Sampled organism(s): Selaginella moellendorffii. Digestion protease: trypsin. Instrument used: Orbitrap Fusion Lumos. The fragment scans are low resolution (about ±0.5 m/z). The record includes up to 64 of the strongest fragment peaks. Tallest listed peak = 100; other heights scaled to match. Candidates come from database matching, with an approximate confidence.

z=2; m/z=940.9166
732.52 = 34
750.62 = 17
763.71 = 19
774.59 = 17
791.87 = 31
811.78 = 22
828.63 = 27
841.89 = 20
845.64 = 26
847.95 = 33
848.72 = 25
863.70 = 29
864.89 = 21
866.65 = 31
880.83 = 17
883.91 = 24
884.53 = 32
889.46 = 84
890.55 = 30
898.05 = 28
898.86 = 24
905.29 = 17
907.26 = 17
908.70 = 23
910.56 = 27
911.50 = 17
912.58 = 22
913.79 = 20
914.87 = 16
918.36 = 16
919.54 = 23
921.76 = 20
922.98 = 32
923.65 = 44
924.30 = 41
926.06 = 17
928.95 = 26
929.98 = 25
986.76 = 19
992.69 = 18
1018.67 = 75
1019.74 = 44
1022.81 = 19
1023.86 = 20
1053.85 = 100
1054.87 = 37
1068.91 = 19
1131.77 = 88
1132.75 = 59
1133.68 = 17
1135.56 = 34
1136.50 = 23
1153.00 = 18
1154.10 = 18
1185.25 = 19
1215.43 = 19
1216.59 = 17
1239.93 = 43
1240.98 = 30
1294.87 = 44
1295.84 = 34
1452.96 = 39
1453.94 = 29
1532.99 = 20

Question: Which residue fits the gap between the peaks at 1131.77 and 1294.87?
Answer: The observed gap, 163.10, agrees with the residue mass of tyrosine (Y), 163.06.

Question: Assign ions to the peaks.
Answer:
ion	m/z
y_9	1131.77
y_7	889.46
y_8	1018.67
y_9 M+1	1132.75
y_8 M+1	1019.74
y_10	1294.87
y_12	1452.96
b_7-H2O	732.52
y_10 M+1	1295.84
y_7 M+1	890.55
y_12 M+1	1453.94
b_8	863.70
b_8-H2O	845.64
b_13	1532.99
b_9	992.69
b_7	750.62
y_6	774.59

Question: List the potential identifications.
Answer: DALEGTYLEDDYFSSR 99%

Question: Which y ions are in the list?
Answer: y6, y7, y8, y9, y10 and y12.

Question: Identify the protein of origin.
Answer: Aspergillus nuclease S1 (SELMODRAFT_84536, D8R4E4), residues 238 to 253.

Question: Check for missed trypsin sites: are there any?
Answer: No site was missed.

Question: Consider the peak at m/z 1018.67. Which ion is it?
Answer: Peak at m/z 1018.67, assigned y_8: the last 8 residues (EDDYFSSR), charge 1+.